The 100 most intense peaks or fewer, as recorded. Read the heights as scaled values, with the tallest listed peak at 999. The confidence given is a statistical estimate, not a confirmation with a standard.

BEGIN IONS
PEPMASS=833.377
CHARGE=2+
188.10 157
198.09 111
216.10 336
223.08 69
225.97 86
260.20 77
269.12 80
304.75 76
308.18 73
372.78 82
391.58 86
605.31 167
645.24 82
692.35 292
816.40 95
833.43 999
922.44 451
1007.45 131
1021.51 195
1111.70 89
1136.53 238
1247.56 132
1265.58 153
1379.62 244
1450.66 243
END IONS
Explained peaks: 260.20 y_2 +LK; 605.31 y_5 +TED; 692.35 y_6 +S; 922.44 y_8 +TE; 1021.51 y_9 +V; 1136.53 y_10 +D; 1265.58 y_11 +E; 1379.62 y_12 +N; 1450.66 y_13 +A; 216.10 b_2 +NT; 645.24 b_6; 1247.56 y_11-H2O; 198.09 b_2-H2O; 269.12 b_3-H2O; 188.10 a_2
Proposed peptides:
1. NTANEDVTESTEDLK, secure
PTMs: none; Cleavages seen: 9 of 14; Source protein: Late secretory pathway protein AVL9 (AVL9, Q12500); Position in protein: 551-565; Measured neutral mass: 1664.739 Da; Stretches of unproven order: N1-T2, T8-E9, T11-D13, L14-K15

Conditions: The sample was taken from Saccharomyces cerevisiae. Recorded for this sample: material: affinity pull-down eluate. Proteolytic enzyme: trypsin. MS/MS acquired on Orbitrap Fusion Lumos. These are deconvoluted peaks, so an ion of higher charge, the precursor included, can appear at its 1+ m/z.